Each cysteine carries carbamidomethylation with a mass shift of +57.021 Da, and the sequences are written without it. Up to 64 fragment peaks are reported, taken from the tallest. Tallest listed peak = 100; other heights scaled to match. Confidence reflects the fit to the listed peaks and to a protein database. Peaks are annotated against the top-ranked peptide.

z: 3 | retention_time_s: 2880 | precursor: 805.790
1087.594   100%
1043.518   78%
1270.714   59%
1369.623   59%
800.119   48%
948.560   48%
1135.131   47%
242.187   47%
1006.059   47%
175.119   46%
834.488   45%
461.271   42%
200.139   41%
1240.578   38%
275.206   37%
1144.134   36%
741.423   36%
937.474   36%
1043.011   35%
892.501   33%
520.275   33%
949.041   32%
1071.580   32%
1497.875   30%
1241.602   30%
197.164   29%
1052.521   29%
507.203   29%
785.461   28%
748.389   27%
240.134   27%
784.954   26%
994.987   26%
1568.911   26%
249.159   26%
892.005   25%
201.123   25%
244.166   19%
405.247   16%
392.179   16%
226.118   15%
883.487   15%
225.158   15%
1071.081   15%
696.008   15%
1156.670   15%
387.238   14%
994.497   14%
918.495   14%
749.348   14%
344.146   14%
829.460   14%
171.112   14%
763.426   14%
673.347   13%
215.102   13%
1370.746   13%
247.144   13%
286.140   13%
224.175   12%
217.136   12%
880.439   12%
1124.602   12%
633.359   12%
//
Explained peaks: 275.206 (y2 +KK) | 461.271 (y4 +GE) | 673.347 (y6 +PD) | 829.460 (y7 +R) | 1156.670 (y10 +TLI) | 1270.714 (y11 +N) | 1497.875 (y13 +KV) | 1568.911 (y14 +A) | 784.954 (y14^2) | 834.488 (y15^2 +V) | 892.005 (y16^2 +D) | 948.560 (y17^2 +I) | 1006.059 (y18^2 +D) | 1087.594 (y19^2 +Y) | 1144.134 (y20^2 +L) | 242.187 (b2 +KL) | 405.247 (b3 +Y) | 520.275 (b4 +D) | 633.359 (b5 +I) | 748.389 (b6 +D) | 918.495 (b8 +VA) | 1071.081 (b19^2) | 1135.131 (b20^2 +K) | 883.487 (y16-NH3^2) | 224.175 (b2-H2O) | 225.158 (b2-NH3) | 387.238 (b3-H2O) | 800.119 (precursor-NH3^3) | 171.112 (int. VA) | 200.139 (int. AK) | 215.102 (int. DV) | 286.140 (int. DVA) | 344.146 (int. DID) | 392.179 (int. LYD) | 785.461 (y14^2 13C) | 892.501 (y16^2 13C) | 1071.580 (b19^2 13C)
Putative peptide: KLYDIDVAKVNTLIRPDGEKK 0.99
Monoisotopic mass: 2414.3533 Da; Cleavages seen: 15 of 20; Protein: Large ribosomal subunit protein uL23 (RPL23A, P62750); Measured neutral mass: 2414.348 Da

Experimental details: This sample is of Homo sapiens origin. Sample details: clinical group: rheumatoid arthritis; material: CD14+ monocytes; method: LC-MS/MS Q Exactive. Cleavage enzyme: trypsin. How were the ions fragmented? By HCD.